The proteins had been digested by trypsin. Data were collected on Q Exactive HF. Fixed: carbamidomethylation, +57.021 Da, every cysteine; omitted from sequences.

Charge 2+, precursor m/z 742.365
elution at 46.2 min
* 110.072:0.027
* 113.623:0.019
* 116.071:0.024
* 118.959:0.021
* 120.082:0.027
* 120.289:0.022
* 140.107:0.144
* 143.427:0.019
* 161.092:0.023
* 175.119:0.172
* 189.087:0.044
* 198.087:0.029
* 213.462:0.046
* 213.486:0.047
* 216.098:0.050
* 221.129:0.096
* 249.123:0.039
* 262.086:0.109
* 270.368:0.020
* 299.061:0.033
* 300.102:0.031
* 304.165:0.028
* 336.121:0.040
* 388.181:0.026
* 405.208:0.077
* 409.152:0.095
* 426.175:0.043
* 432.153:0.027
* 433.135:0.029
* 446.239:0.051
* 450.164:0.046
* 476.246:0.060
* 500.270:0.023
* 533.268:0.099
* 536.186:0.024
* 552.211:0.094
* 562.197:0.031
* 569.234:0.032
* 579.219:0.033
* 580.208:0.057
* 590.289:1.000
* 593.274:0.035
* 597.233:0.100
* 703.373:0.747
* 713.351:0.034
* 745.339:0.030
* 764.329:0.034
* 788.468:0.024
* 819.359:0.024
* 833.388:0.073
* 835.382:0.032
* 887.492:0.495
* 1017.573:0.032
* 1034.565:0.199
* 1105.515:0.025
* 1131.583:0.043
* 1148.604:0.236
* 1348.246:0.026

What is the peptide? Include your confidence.
STM[Oxidation]NFK[Propionyl]IGGATER
Estimated probability: 90%

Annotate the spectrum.
120.082 → imm. F
161.092 → a2
175.119 → y1
189.087 → b2
262.086 → internal M[Oxidation]N
304.165 → y2
336.121 → b3
388.181 → y3-NH3
405.208 → y3
409.152 → internal M[Oxidation]NF
432.153 → b4-H2O
433.135 → b4-NH3
446.239 → internal NFK[Propionyl]
450.164 → b4
476.246 → y4
533.268 → y5
569.234 → a5
579.219 → b5-H2O
580.208 → b5-NH3
590.289 → y6
593.274 → internal M[Oxidation]NFK[Propionyl]
597.233 → b5
703.373 → y7
764.329 → b6-NH3
887.492 → y8
1034.565 → y9
1131.583 → y10-NH3
1148.604 → y10

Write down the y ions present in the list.
y1, y2, y3, y4, y5, y6, y7, y8, y9 and y10.

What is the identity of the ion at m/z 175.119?
Peak at m/z 175.119, assigned y1: the last residue (R), charge 1+.